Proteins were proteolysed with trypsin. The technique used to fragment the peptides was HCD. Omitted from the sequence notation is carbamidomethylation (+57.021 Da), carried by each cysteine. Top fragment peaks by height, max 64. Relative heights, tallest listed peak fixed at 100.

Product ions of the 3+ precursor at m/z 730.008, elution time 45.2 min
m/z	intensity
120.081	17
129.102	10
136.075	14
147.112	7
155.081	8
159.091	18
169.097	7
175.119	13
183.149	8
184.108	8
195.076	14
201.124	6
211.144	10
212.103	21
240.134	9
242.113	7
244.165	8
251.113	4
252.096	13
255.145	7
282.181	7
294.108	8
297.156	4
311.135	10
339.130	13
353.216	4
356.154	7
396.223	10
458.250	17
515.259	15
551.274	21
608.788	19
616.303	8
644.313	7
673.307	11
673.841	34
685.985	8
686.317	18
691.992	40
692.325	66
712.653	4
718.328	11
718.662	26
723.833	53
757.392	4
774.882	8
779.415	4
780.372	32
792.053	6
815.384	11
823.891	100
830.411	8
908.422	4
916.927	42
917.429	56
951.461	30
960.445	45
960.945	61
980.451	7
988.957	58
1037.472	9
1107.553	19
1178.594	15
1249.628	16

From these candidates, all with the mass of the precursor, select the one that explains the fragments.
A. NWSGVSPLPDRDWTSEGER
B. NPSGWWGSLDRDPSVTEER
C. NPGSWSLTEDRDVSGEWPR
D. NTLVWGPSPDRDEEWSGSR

The answer is C. Matches (b and y ions) = 2 for A, 8 for B, 16 for C and 2 for D.

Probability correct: 99%
Peak annotations:
internal PG 155.081
Imm-W 159.091
y(1) 175.119
a(2) 184.108
b(2)-NH3 195.076
internal SL 201.124
b(2) 212.103
internal PGS 242.113
b(3)-H2O 251.113
b(3)-NH3 252.096
y(2)-NH3 255.145
b(4)-NH3 339.130
b(4) 356.154
y(3) 458.250
y(9)^2 551.274
y(10)^2 608.788
y(5) 644.313
y(11)^2 673.307
y(18)^3 691.992
y(18)^3 isotope 692.325
y(12)^2 723.833
y(13)^2 780.372
y(14)-NH3^2 815.384
y(14)^2 823.891
y(7) 830.411
y(15)-NH3^2 908.422
y(15)^2 916.927
y(15)^2 isotope 917.429
y(16)^2 960.445
y(16)^2 isotope 960.945
y(17)-NH3^2 980.451
y(17)^2 988.957
y(18)^2 1037.472